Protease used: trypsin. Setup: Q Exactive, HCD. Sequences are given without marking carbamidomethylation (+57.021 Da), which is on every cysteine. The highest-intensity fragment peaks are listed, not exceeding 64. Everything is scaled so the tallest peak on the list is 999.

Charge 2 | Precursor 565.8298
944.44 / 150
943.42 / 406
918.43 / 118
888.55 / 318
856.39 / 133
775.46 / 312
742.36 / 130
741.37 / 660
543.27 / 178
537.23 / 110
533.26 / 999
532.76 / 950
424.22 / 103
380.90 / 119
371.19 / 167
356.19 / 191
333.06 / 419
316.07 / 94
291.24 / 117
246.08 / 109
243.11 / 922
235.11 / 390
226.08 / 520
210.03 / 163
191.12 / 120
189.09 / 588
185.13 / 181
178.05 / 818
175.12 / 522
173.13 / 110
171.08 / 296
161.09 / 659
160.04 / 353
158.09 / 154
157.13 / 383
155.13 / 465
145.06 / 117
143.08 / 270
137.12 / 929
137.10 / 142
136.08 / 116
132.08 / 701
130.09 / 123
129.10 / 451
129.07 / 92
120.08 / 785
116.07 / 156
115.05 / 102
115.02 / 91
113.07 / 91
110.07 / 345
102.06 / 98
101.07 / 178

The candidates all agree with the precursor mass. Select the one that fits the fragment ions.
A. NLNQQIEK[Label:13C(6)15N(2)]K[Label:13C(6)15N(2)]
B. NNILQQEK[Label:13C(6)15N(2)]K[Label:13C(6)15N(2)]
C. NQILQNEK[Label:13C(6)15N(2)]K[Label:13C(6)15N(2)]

Option: C; peptide: NQILQNEK[Label:13C(6)15N(2)]K[Label:13C(6)15N(2)]. b and y ions that find a matching peak: 2 for A, 2 for B and 6 for C.

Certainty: near certain
Interpreted peaks:
155.13: y1
291.24: y2
775.46: y6
888.55: y7
243.11: b2
356.19: b3
137.12: y1-H2O
226.08: b2-NH3
101.07: immonium Q
102.06: immonium E